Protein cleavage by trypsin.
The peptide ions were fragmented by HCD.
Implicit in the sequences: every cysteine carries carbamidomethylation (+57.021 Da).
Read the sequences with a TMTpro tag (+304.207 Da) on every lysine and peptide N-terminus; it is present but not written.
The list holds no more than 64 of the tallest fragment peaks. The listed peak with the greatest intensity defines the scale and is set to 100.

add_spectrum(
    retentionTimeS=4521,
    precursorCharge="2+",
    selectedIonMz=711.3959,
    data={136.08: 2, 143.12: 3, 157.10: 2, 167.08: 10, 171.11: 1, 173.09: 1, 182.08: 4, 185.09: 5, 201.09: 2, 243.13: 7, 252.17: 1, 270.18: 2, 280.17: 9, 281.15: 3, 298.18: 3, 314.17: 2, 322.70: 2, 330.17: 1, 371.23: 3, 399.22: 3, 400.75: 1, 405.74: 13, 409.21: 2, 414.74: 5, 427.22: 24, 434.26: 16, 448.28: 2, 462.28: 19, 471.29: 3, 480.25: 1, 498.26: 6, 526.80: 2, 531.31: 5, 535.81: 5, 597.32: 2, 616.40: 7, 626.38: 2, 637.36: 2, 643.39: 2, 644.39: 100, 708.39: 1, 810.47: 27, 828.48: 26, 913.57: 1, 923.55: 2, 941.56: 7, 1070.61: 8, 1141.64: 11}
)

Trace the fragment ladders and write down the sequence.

With a charge of 2+, the precursor at m/z 711.3959 amounts to 1420.777 Da as a neutral molecule.

b series, read from the N-terminus, beginning at a proton (1.007):
b1 434.26: +433.25 = E with the terminal +304.21
b2 531.31: +97.05 = P
b3 644.39: +113.08 = L/I
b5 828.48: +184.09 = possibly P + S
b6 941.56: +113.08 = L/I
b7 1070.61: +129.05 = E
b8 1141.64: +71.03 = A
Gap from the last b ion to MH+ - H2O: 262.13 = possibly V + Y

That gives EPL[184.09 Da]LEA[262.13 Da]; these steps do not settle the rest. L is written for L/I.

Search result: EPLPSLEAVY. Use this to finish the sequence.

184.09 Da is PS, whose residues add up to 184.085.
262.13 Da is VY, whose residues add up to 262.132.
Total: 1420.777 Da calculated, 1420.777 Da from the precursor.

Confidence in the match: 99%
Marked peaks:
mz,ion
644.39,b3
810.47,b5-H2O
828.48,b5
427.22,int. PSLE
434.26,b1
1141.64,b8
167.08,int. PS-H2O
280.17,int. LPS-H2O
1070.61,b7
941.56,b6
243.13,int. LE
616.40,a3
498.26,int. PSLEA
531.31,b2
185.09,int. PS
182.08,y1
281.15,y2
143.12,int. AV-CO
298.18,int. LPS
314.17,int. LEA
157.10,int. PS-CO
201.09,int. EA
626.38,b3-H2O
637.36,int. PLPSLE
923.55,b6-H2O
597.32,int. PSLEAV
136.08,immonium Y
171.11,int. AV
913.57,a6
173.09,int. EA-CO
330.17,int. SLE